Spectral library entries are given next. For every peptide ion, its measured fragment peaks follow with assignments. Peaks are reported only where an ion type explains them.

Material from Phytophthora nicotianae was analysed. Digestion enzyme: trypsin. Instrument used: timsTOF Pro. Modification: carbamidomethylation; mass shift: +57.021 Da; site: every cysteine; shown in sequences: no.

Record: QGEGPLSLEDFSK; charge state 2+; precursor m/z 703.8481
315.131 63 b(3)
355.129 95 b(4)-NH3
372.152 17 b(4)
381.213 22 y(3)
452.181 92 b(5)-NH3
496.239 67 y(4)
564.276 17 b(6)-H2O
565.262 81 b(6)-NH3
582.292 26 b(6)
625.286 177 y(5)
651.310 15 b(7)-H2O
652.297 36 b(7)-NH3
669.324 20 b(7)
738.370 258 y(6)
765.381 17 b(8)-NH3
807.391 46 y(7)-H2O
825.400 532 y(7)
938.481 94 y(8)
1008.465 65 b(10)-H2O
1026.481 18 b(10)
1035.541 282 y(9)
1092.559 367 y(10)
1173.553 17 b(11)
1221.608 90 y(11)
1278.630 51 y(12)
1406.682 999 precursor
Reliability: 0.99